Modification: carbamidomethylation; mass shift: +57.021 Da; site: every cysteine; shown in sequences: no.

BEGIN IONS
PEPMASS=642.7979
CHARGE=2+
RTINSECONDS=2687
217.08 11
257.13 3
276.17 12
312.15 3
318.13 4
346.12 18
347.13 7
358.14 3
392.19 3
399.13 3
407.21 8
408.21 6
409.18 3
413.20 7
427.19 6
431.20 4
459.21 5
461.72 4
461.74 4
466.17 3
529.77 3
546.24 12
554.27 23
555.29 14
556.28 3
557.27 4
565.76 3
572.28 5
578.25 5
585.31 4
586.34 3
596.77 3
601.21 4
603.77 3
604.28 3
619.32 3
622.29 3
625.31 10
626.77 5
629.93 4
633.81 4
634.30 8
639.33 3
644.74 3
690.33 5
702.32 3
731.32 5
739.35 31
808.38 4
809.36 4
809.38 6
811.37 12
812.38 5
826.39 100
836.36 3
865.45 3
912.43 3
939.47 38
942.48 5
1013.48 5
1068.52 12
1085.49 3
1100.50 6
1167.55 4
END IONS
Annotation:
y4 554.27
y5 625.31
y6 739.35
y7 826.39
y8 939.47
y9 1068.52
b2 217.08
b3 346.12
b4 459.21
b5 546.24
b7 731.32
y7-H2O 808.38
y7-NH3 809.36
y8-NH3²⁺ 461.72
a3 318.13
parent-NH3²⁺ 634.30
Call: TDEISNAFMT[Formyl]K (strong)
Modifications: formylation on T10; Chemical formula: C54H85N13O21S; Calculated mass: 1283.5704 Da; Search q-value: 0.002; Measured neutral mass: 1283.581 Da

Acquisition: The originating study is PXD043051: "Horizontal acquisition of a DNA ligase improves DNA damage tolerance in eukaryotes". The sample was obtained from Adineta vaga. Sample details: material: whole animal soluble protein extract. Proteolysis: trypsin. Spectrometer: timsTOF Pro.